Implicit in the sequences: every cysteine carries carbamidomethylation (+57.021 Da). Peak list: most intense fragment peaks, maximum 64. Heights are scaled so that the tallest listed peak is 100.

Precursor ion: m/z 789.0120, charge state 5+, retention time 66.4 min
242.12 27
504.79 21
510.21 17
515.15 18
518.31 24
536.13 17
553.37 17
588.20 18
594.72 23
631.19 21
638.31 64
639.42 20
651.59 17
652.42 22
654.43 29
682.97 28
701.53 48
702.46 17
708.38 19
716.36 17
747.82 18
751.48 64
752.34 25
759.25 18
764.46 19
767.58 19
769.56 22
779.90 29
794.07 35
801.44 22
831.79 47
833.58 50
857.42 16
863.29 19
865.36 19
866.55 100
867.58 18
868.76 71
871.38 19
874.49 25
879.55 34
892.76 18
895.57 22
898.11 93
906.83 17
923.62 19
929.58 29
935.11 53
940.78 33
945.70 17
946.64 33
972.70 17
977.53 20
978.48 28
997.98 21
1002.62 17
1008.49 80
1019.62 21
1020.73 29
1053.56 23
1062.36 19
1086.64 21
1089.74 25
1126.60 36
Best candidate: LHEEEIQELQAQIQEQHVQIDVDVSK(+8.01)PDLTAALR(+10.01), very high, 99%
PTMs: a heavy SILAC label on K26 and a heavy SILAC label on R34
Elemental formula: C157[13C]12H276N42[15N]6O59
Share of listed intensity explained: 34%
Bond coverage: 12 of 33
Protein: Vimentin (VIM, P08670)
Residues: 237-270
Neutral mass: 3940.024 Da
Residues whose order the peaks leave open: L1-E5, I6-Q7, L9-Q12, I13-Q14, Q16-H17, V18-V24, L29-R34
Matched peaks: 866.55 is y8 | 1008.49 is b8 | 638.31 is b5 | 751.48 is b6 or y20^3+ | 831.79 is y22^3+ | 1126.60 is y20^2+ | 879.55 is b7 | 654.43 is y6 | 929.58 is y17^2+ | 1089.74 is y10 | 769.56 is y7 | 504.79 is b8^2+ | 639.42 is b5 isotope | 1062.36 is y19^2+ | 867.58 is y8 isotope | 1002.62 is y9

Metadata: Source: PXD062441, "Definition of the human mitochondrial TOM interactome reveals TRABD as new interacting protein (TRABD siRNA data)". The sample was obtained from Homo sapiens. Sample details: strain: HEK293 Flp-In T-REx; material: whole cell lysate; medium: SILAC DMEM high glucose with 10% dialyzed FBS; time: 72 h after siRNA transfection; silac mix: TRABD siRNA versus non-targeting siRNA. Digested with trypsin. Instrument: Orbitrap Ascend (fragmentation by HCD). MS2 resolution: low (0.5 m/z tolerance).